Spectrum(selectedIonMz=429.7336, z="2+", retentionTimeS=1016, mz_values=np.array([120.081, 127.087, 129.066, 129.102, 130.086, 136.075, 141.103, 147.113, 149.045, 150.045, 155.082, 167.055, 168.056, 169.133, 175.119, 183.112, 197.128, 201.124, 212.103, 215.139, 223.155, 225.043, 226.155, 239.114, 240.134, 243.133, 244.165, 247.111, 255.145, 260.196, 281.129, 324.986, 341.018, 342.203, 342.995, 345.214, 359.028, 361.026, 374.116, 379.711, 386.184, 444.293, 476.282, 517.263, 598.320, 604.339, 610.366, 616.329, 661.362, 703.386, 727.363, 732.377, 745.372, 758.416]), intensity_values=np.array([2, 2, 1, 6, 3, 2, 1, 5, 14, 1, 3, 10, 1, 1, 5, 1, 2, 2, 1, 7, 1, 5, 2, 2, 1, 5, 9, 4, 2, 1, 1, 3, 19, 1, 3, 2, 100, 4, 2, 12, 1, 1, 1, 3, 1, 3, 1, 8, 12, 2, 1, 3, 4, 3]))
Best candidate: IEVGDTPK
Conf.: firm
Other candidates: none close
Elemental formula: C37H63N9O14; Calculated mass: 857.4494 Da; Explained intensity: 19%; Bond coverage: 6 of 7
Peak identities: y1-H2O at 129.102 | y1-NH3 at 130.086 | y1 at 147.113 | a2 at 215.139 | y2-H2O at 226.155 | b2 at 243.133 | y2 at 244.165 | b3 at 342.203 | y3 at 345.214 | y5 at 517.263 | y6-H2O at 598.320 | y6 at 616.329 | y7-H2O at 727.363 | y7 at 745.372

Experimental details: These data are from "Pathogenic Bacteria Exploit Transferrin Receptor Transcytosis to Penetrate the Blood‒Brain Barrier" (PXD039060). The sample originates from Homo sapiens. Recorded for this sample: strain: HBMEC (human brain microvascular endothelial cells). The enzyme used for digestion was trypsin. The spectra come from Q Exactive HF, and fragmentation was by HCD.